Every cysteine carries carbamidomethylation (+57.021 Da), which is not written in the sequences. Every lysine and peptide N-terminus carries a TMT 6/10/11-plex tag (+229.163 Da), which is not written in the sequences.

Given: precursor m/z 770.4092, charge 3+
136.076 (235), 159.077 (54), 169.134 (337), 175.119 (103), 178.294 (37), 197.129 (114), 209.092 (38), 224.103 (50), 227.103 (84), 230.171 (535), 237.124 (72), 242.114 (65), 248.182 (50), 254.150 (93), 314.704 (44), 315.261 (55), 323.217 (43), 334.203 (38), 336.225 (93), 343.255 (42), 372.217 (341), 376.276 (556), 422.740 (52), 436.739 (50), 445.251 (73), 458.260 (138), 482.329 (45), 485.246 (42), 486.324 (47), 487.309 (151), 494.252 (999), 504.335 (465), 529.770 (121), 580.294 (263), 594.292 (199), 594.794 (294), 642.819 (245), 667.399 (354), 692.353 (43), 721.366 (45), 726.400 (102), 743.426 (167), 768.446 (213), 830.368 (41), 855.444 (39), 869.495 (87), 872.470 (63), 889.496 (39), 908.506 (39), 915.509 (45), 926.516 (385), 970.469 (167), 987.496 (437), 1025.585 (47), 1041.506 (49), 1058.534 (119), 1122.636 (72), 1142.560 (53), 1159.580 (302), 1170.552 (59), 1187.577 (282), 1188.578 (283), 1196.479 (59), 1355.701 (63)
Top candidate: LREDEN(deam)AEPVGTTYQK
How sure: near certain
Intensity explained: 83%; From protein: Drebrin (Dbn1, Q9QXS6); Neutral mass: 2308.206 Da
What each peak is: 376.276 y1, 504.335 y2, 667.399 y3, 334.203 y3²⁺, 768.446 y4, 869.495 y5, 926.516 y6, 1025.585 y7, 1122.636 y8, 343.255 b1, 314.704 b3²⁺, 743.426 b4, 372.217 b4²⁺, 872.470 b5, 436.739 b5²⁺, 987.496 b6, 494.252 b6²⁺, 1058.534 b7, 529.770 b7²⁺, 1187.577 b8, 594.292 b8²⁺, 642.819 b9²⁺, 692.353 b10²⁺, 486.324 y2-H2O, 487.309 y2-NH3, 908.506 y6-H2O, 482.329 b2-NH3, 726.400 b4-NH3, 855.444 b5-NH3, 970.469 b6-NH3, 485.246 b6-H2O²⁺, 1041.506 b7-NH3, 1170.552 b8-NH3, 315.261 a1, 1159.580 a8, 159.077 int GT, 169.134 int PV-CO, 197.129 int PV, 209.092 int EP-H2O, 227.103 int EP, 254.150 int PVG, 136.076 Y immonium, 230.171 intact tag, 1188.578 b8 13C

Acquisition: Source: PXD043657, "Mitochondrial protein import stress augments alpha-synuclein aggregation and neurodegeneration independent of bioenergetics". The sample was sourced from Mus musculus. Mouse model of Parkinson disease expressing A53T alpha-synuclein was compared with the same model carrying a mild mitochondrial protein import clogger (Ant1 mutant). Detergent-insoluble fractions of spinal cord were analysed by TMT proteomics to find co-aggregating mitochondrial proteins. Recorded for this sample: material: spinal cord, Triton X-100 insoluble fraction; extract: 0.5% Triton X-100 insoluble fraction. Enzyme: trypsin. The mass spectrometer was Orbitrap Fusion Lumos.